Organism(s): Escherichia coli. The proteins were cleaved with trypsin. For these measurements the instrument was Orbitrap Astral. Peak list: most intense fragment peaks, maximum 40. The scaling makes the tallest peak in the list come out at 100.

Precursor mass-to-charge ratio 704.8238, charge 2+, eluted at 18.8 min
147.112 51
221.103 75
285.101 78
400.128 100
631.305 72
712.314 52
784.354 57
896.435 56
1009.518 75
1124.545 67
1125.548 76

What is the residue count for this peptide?
Residues: 12.

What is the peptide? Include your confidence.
{"M[Oxidation]HDIIASDTFDK": 0.99}

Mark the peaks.
* 400.128 = b(3)+
* 285.101 = b(2)+
* 1125.548 = y(10)+ M+1
* 1009.518 = y(9)+
* 221.103 = b(2)-CH4SO+
* 631.305 = y(11)++
* 1124.545 = y(10)+
* 896.435 = y(8)+
* 712.314 = y(6)+
* 147.112 = y(1)+